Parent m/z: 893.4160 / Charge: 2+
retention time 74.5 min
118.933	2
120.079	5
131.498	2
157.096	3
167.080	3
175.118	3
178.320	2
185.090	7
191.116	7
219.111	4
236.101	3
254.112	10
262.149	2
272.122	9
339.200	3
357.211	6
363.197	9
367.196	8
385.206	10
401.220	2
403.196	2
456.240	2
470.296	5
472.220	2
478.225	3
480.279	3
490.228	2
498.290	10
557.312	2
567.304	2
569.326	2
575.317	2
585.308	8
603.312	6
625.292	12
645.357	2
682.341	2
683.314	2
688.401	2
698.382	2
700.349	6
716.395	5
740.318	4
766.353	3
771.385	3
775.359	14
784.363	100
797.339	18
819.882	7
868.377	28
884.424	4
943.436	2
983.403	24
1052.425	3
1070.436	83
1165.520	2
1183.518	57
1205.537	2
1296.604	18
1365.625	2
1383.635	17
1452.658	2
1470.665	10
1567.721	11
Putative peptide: FAPSSLLSDAGDFDTSR (secure, 99%)
Bond coverage: 16 of 16 | Measured neutral mass: 1784.817 Da
What each peak is: 175.118 -> y1; 262.149 -> y2; 363.197 -> y3; 478.225 -> y4; 625.292 -> y5; 740.318 -> y6; 797.339 -> y7; 868.377 -> y8; 983.403 -> y9; 1070.436 -> y10; 1183.518 -> y11; 1296.604 -> y12; 1383.635 -> y13; 1470.665 -> y14; 1567.721 -> y15; 784.363 -> y15^2; 819.882 -> y16^2; 219.111 -> b2; 403.196 -> b4; 490.228 -> b5; 603.312 -> b6; 716.395 -> b7; 1052.425 -> y10-H2O; 1365.625 -> y13-H2O; 683.314 -> y13-H2O^2; 1452.658 -> y14-H2O; 775.359 -> y15-H2O^2; 472.220 -> b5-H2O; 698.382 -> b7-H2O; 191.116 -> a2; 575.317 -> a6; 688.401 -> a7; 157.096 -> internal PS-CO; 167.080 -> internal PS-H2O; 185.090 -> internal PS; 254.112 -> internal PSS-H2O; 272.122 -> internal PSS; 385.206 -> internal PSSL; 498.290 -> internal PSSLL; 120.079 -> imm F

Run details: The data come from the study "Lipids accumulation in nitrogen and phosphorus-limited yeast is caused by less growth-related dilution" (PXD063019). The study's record names Yarrowia lipolytica and Rhodotorula toruloides. Recorded for this sample: strain: IFO0880; material: cells; method: label-free data-dependent acquisition, Orbitrap Fusion Lumos. Protein cleavage by trypsin. Fragment ions were generated by HCD.